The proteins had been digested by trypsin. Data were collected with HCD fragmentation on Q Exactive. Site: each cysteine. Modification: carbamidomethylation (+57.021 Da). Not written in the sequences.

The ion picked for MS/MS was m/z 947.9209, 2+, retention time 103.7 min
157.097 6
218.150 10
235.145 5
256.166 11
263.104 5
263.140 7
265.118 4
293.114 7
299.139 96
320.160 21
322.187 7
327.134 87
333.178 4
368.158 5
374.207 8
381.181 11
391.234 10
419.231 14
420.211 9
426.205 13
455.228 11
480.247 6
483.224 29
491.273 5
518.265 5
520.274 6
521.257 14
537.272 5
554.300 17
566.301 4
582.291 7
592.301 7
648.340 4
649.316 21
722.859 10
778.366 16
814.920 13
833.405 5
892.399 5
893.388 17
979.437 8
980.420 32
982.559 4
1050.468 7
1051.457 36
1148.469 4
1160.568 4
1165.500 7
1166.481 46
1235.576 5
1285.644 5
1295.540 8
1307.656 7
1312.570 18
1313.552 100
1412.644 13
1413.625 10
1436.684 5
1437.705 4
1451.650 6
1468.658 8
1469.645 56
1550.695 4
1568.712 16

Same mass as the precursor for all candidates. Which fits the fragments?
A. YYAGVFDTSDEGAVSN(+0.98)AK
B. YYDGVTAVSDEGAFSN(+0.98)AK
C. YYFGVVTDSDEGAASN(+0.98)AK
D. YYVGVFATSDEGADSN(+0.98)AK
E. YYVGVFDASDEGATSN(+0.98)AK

(E)

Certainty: 98%
Matched peaks: int(VG) at 157.097 | y2 at 218.150 | int(YV-CO) at 235.145 | int(VGV) at 256.166 | int(FD) at 263.104 | int(YV) at 263.140 | a2 at 299.139 | int(YVG) at 320.160 | b2 at 327.134 | y3 at 333.178 | int(YVGV) at 419.231 | y4 at 420.211 | b3 at 426.205 | a4 at 455.228 | b4 at 483.224 | y5 at 521.257 | a5 at 554.300 | b5 at 582.291 | y6 at 592.301 | y7 at 649.316 | y8 at 778.366 | y9 at 893.388 | y10 at 980.420 | y11 at 1051.457 | y12-H2O at 1148.469 | y12 at 1166.481 | y13-H2O at 1295.540 | y13 at 1313.552 | y14 at 1412.644 | y15-H2O at 1451.650 | y15 at 1469.645 | y16-H2O at 1550.695 | y16 at 1568.712